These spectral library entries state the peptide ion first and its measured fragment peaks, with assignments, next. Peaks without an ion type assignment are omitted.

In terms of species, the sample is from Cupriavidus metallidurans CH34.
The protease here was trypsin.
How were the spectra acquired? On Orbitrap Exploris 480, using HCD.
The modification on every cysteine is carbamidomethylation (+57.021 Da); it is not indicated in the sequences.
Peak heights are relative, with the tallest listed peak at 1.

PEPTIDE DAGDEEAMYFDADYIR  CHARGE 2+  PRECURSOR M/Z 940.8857
    (159.076 0.34) <a2>
    (173.056 0.14) <int(GD)>
    (175.119 0.43) <y1>
    (187.071 0.39) <b2>
    (216.097 0.08) <a3>
    (235.107 0.08) <int(FD-CO)>
    (241.082 0.07) <int(EE-H2O)>
    (244.093 0.29) <b3>
    (245.075 0.17) <int(DE)>
    (259.091 0.13) <int(EE)>
    (263.102 0.19) <int(FD)>
    (288.203 0.06) <y2>
    (302.099 0.14) <int(GDE)>
    (312.119 0.08) <int(EEA-H2O)>
    (330.130 0.13) <int(EEA)>
    (334.140 0.22) <int(FDA)>
    (341.109 0.07) <b4-H2O>
    (356.109 0.06) <int(DEE-H2O)>
    (359.119 0.24) <b4>
    (373.137 0.08) <int(AGDE)>
    (374.117 0.11) <int(DEE)>
    (426.164 0.06) <int(YFD)>
    (431.143 0.06) <int(GDEE)>
    (445.158 0.06) <int(DEEA)>
    (451.266 0.49) <y3>
    (470.153 0.09) <b5-H2O>
    (488.161 0.12) <b5>
    (566.294 0.09) <y4>
    (599.194 0.09) <b6-H2O>
    (617.202 0.09) <b6>
    (637.330 0.60) <y5>
    (670.231 0.07) <b7-H2O>
    (688.241 0.12) <b7>
    (752.357 0.32) <y6>
    (899.425 0.70) <y7>
    (1062.489 1.00) <y8>
    (1193.529 0.82) <y9>
    (1264.565 0.76) <y10>
    (1375.595 0.06) <y11-H2O>
    (1393.612 0.34) <y11>
    (1522.641 0.12) <y12>
How sure: 99%